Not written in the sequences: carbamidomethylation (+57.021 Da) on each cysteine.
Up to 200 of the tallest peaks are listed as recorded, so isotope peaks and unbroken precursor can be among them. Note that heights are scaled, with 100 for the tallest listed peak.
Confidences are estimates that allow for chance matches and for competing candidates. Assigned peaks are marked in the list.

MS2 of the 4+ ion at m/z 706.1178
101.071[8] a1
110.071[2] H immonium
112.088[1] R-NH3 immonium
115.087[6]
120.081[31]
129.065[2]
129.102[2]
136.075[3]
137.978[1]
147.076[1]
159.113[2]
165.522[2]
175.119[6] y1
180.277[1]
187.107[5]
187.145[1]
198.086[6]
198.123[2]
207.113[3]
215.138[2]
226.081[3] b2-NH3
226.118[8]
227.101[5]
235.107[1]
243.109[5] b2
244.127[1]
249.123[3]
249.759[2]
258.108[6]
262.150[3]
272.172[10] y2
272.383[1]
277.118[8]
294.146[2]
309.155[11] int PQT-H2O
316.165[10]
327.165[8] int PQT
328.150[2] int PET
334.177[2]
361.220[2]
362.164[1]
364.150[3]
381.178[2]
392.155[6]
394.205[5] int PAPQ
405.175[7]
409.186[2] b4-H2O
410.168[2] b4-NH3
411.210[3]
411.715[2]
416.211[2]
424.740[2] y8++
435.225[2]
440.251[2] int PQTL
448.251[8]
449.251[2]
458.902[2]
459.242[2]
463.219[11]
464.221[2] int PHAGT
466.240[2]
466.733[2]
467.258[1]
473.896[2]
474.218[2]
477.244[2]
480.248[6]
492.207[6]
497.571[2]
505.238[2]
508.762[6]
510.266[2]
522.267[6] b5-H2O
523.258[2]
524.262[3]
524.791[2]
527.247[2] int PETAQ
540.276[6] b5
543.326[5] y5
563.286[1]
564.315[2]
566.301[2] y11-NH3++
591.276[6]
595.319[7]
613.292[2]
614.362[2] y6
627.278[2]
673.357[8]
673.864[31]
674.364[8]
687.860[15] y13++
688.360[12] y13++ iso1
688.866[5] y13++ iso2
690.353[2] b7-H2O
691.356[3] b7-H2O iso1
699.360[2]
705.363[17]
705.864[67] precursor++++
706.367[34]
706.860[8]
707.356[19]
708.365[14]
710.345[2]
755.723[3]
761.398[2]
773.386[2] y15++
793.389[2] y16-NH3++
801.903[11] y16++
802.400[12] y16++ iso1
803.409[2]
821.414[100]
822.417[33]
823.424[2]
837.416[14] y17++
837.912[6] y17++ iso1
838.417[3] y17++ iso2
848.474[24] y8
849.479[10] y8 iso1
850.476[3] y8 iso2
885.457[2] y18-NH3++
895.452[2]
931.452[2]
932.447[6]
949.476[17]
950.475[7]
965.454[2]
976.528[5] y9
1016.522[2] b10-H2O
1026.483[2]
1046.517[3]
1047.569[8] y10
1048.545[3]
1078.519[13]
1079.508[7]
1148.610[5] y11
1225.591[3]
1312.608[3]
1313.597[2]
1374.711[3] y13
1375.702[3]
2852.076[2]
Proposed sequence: QNPSLPAPQTLAGGNPETAQPHAGTLPR selected as M+1 (prob. 90%)
Monoisotopic mass: 2819.4315 Da
Matched intensity: 34%
Cleavages seen: 14 of 27
Observed mass: 2820.442 Da (M+1 peak)
Order not fixed by the main ion series: Q1-N2, P3-L5, P6-L11, G14-N15, P16-E17, P21-H22, G24-L26
Likely co-fragmented peptide: VSFEQPEFSVSR/2 at m/z 706.34, with b2 187.11, y2 262.15, b3 334.18, y3 361.22, y4 448.25, b4 463.22, b5 591.28, y5 595.32, y7 821.41, y8 949.48, y9 1078.52, y10 1225.59, y11 1312.61

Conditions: Sample organism: Homo sapiens. The sample: fraction: 05. The sample was digested using trypsin. The experiment used HCD for fragmentation.